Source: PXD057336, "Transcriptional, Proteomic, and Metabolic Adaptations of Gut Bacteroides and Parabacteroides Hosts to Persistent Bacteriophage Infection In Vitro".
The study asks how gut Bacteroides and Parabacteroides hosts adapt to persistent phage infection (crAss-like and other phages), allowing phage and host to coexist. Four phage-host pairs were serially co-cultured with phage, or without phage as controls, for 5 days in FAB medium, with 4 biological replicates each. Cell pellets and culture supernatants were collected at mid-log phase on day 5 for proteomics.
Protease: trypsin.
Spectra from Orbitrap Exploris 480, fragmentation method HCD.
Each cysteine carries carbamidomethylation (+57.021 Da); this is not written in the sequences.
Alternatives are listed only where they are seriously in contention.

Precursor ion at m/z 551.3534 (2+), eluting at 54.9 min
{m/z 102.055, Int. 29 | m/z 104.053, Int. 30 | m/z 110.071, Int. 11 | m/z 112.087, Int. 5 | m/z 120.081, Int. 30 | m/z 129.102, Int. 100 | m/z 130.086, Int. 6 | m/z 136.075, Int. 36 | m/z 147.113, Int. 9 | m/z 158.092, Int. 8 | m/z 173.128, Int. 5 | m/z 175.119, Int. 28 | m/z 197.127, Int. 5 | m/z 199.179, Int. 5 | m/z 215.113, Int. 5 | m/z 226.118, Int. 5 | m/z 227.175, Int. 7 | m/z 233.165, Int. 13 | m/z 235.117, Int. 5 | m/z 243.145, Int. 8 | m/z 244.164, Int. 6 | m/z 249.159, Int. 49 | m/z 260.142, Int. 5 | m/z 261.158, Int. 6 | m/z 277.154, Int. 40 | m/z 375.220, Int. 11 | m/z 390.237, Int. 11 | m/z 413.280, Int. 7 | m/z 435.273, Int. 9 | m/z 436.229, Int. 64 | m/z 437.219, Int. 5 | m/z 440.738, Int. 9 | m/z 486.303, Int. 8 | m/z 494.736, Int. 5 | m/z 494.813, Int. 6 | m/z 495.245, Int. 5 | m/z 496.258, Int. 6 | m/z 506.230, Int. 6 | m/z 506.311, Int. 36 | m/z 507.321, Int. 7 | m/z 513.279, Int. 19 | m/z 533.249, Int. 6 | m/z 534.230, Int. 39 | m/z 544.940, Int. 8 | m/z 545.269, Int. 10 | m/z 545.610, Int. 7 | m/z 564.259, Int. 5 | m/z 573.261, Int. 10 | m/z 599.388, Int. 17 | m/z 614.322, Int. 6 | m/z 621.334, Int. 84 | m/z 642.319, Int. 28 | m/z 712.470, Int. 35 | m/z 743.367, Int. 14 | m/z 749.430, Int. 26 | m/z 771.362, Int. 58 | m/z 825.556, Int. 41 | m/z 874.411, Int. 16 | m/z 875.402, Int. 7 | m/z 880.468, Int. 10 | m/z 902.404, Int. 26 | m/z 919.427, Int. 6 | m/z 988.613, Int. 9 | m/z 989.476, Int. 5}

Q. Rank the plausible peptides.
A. IYILLNKPK
Confidence: 99%

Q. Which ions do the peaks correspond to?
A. 147.11 (y1) | 244.16 (y2) | 486.30 (y4) | 599.39 (y5) | 712.47 (y6) | 825.56 (y7) | 413.28 (y7^2+) | 988.61 (y8) | 494.81 (y8^2+) | 277.15 (b2) | 390.24 (b3) | 129.10 (y1-H2O) | 130.09 (y1-NH3) | 249.16 (a2) | 136.08 (Imm-Y)
Another precursor seems to contribute: RINEEEMKDAFLR, 3+, precursor 550.95. Ions: 175.12 (y1) | 435.27 (y3) | 506.31 (y4) | 513.28 (b4) | 621.33 (y5) | 642.32 (b5) | 749.43 (y6) | 771.36 (b6) | 880.47 (y7) | 902.40 (b7)